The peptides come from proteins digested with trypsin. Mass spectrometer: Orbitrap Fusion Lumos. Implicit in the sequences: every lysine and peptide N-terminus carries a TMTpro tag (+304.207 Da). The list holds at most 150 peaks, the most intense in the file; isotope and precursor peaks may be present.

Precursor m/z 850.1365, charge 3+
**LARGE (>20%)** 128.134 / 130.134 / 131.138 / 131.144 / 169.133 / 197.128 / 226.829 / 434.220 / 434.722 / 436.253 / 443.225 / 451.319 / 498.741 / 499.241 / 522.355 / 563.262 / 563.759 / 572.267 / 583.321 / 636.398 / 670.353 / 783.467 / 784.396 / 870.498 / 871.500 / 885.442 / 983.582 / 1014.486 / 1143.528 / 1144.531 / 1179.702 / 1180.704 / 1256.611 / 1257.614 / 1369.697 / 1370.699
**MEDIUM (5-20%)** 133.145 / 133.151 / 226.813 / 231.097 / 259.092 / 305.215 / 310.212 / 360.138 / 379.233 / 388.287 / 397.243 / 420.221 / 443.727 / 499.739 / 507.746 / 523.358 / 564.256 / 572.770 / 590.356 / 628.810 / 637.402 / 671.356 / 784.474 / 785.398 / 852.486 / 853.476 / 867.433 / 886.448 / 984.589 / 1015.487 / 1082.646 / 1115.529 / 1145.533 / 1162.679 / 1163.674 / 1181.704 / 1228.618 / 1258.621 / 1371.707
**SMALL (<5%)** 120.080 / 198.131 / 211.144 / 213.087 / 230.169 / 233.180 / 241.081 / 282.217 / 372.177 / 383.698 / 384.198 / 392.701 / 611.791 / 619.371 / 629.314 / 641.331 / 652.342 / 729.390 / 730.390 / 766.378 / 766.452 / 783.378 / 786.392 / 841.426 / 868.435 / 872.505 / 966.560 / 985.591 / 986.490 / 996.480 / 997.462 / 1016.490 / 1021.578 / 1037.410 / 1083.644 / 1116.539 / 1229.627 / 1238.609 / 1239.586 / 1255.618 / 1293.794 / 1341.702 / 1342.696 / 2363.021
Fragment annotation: 120.08 = F immonium; 128.13 = reporter; 130.13 = reporter; 131.14 = reporter; 131.14 = reporter; 133.15 = reporter; 133.15 = reporter; 169.13 = internal PV-CO; 197.13 = internal PV; 198.13 = internal PV isotope; 211.14 = internal LP; 213.09 = internal TE-H2O; 231.10 = internal TE; 241.08 = internal EE-H2O; 259.09 = internal EE; 305.22 = cleaved tag; 310.21 = internal LPV; 360.14 = internal TEE; 372.18 = internal EEL; 397.24 = internal PVIS; 436.25 = b1; 451.32 = y1; 522.36 = y2; 523.36 = y2 isotope; 583.32 = b2; 590.36 = y8++; 619.37 = y3-NH3; 636.40 = y3; 637.40 = y3 isotope; 652.34 = b3-H2O; 670.35 = b3; 671.36 = b3 isotope; 783.47 = y4; 784.40 = b4; 784.47 = y4 isotope; 785.40 = b4 isotope; 852.49 = y5-H2O; 853.48 = y5-NH3; 867.43 = b5-H2O; 868.44 = b5-H2O isotope; 870.50 = y5; 871.50 = y5 isotope; 872.51 = y5 2nd isotope; 885.44 = b5; 886.45 = b5 isotope; 966.56 = y6-NH3; 983.58 = y6; 984.59 = y6 isotope; 985.59 = y6 2nd isotope; 986.49 = a6; 996.48 = b6-H2O; 997.46 = b6-NH3; 1014.49 = b6; 1015.49 = b6 isotope; 1016.49 = b6 2nd isotope; 1082.65 = y7; 1083.64 = y7 isotope; 1115.53 = a7; 1116.54 = a7 isotope; 1143.53 = b7; 1144.53 = b7 isotope; 1145.53 = b7 2nd isotope; 1162.68 = y8-NH3; 1163.67 = y8-NH3 isotope; 1179.70 = y8; 1180.70 = y8 isotope; 1181.70 = y8 2nd isotope; 1228.62 = a8; 1229.63 = a8 isotope; 1238.61 = b8-H2O; 1239.59 = b8-NH3; 1256.61 = b8; 1257.61 = b8 isotope; 1258.62 = b8 2nd isotope; 1341.70 = a9; 1342.70 = a9 isotope; 1369.70 = b9; 1370.70 = b9 isotope; 1371.71 = b9 2nd isotope
Proposed sequence: MFSNTEELLPVISFNAK
Probability: 0.99
Other contenders: none in contention
Chemical formula: C104[13C]14H188N22[15N]4O33S
Calculated monoisotopic mass: 2547.3904 Da
Precursor error: -1.1 ppm
Share of listed intensity explained: 73%
Backbone bonds with an ion: 16 of 16
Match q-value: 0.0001
Measured neutral mass: 2547.388 Da
Order not fixed by the main ion series: none